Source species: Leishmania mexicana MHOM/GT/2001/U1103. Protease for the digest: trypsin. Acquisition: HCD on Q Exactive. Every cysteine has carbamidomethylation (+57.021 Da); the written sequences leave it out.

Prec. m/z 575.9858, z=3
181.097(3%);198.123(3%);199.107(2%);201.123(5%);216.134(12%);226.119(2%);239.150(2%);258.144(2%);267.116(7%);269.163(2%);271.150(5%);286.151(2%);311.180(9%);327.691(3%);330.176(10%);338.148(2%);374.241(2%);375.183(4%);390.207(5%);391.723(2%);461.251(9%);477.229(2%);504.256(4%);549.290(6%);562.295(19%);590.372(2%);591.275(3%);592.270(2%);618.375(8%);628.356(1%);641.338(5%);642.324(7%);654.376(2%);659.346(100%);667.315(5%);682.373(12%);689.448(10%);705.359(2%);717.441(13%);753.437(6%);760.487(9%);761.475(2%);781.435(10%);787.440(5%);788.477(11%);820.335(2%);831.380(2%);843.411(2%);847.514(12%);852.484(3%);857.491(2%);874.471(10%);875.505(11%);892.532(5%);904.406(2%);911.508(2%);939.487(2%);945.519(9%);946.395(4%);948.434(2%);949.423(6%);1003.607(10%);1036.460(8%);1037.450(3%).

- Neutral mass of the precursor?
  1724.936 Da [(m/z − 1.00728) × 3].

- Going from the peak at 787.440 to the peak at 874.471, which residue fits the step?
  It works out to 87.031, which fits serine (S) (residue mass 87.032).

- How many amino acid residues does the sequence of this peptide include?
  It contains 16 residues.

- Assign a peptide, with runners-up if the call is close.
  AM[Oxidation]RPPLVASKPTASQR (prob. 99%)

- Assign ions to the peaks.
  y3	390.207
y4	461.251
y5	562.295
y6	659.346
y6(2+)	330.176
y7	787.440
y8	874.471
y9	945.519
b3	375.183
b6	682.373
b7	781.435
b8	852.484
y2-17	286.151
y6-18	641.338
y6-17	642.324
b3-64	311.180
b6-64	618.375
b7-64	717.441
b8-64	788.477
b9-64	875.505
b10-64	1003.607
a6	654.376
int. PT-18	181.097
int. SK-18	198.123
int. PT	199.107
int. SK	216.134
int. VAS	258.144

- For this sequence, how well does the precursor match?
  Theoretical m/z 575.9858; mass error 0.0 ppm.

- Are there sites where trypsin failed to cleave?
  Zero missed sites.